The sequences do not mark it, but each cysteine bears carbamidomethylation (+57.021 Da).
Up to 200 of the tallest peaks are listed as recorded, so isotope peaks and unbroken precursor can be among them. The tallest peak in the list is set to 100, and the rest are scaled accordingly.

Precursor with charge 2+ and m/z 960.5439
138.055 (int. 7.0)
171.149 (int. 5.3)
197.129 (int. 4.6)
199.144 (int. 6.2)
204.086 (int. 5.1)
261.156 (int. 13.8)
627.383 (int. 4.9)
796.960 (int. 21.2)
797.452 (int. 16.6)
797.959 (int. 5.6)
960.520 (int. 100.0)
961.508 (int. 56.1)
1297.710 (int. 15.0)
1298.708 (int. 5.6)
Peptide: VVEPVVGADGIEKPAVVNK
Assignment confidence: 90%
Modifications: none
Precursor error: +0.2 ppm
Explained intensity: 29%
Bonds covered: 5 of 18
Taxon: Solanum lycopersicum
Precursor neutral mass: 1919.073 Da
Explained peaks: 796.960 (y16(2+)); 1297.710 (y13); 261.156 (y2); 199.144 (b2); 1298.708 (y13 M+1); 171.149 (a2); 627.383 (y6); 197.129 (PV internal)

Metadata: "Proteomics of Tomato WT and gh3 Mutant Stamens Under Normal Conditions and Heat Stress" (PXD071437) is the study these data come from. Biological source: Solanum lycopersicum. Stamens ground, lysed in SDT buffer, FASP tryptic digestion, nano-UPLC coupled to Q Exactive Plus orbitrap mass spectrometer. Sample conditions: strain: Micro-Tom; material: stamens from 10 mm floral buds. The peptides come from proteins digested with trypsin.